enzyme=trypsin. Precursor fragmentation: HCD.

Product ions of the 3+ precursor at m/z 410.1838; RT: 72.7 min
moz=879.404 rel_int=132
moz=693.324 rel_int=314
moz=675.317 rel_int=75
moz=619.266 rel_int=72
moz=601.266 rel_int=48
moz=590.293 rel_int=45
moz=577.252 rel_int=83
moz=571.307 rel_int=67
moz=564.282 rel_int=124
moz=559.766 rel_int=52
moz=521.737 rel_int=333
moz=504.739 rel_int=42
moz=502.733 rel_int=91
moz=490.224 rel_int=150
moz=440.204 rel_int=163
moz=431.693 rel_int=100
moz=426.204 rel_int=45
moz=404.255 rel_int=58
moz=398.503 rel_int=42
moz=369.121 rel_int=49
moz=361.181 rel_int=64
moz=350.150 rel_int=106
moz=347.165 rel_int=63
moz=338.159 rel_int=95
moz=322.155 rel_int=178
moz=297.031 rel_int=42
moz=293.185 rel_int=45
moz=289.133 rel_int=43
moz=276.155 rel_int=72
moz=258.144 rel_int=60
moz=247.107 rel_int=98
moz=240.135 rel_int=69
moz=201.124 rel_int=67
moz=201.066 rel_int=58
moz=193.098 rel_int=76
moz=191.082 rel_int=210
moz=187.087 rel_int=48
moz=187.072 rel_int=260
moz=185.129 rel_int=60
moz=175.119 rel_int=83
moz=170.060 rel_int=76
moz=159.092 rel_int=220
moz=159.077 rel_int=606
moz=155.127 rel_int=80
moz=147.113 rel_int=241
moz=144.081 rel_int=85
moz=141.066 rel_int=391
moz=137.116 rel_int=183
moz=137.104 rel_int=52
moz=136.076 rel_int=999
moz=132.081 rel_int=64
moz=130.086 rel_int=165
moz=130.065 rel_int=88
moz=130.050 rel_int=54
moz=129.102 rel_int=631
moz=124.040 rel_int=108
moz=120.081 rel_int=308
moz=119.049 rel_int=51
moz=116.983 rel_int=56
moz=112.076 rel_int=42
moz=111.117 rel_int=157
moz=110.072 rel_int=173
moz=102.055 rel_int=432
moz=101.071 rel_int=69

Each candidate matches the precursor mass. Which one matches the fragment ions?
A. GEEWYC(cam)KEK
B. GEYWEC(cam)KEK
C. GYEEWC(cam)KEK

Choose B, GEYWEC(cam)KEK. b and y ion matches: 6 for A, 9 for B and 6 for C.

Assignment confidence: secure
Peak annotations: imm. E = 102.06 | y(1)-H2O = 129.10 | y(1)-NH3 = 130.09 | imm. Y = 136.08 | y(1) = 147.11 | a(2) = 159.08 | imm. W = 159.09 | b(2) = 187.07 | y(2)-H2O = 258.14 | y(2) = 276.16 | int. C(cam)K = 289.13 | int. YW-CO = 322.16 | y(5)-H2O++ = 338.16 | y(5)++ = 347.17 | int. YW = 350.15 | y(6)-NH3++ = 431.69 | y(6)++ = 440.20 | y(7)++ = 521.74 | y(4) = 564.28 | y(8)-H2O++ = 577.25 | y(5)-H2O = 675.32 | y(5) = 693.32 | y(6) = 879.40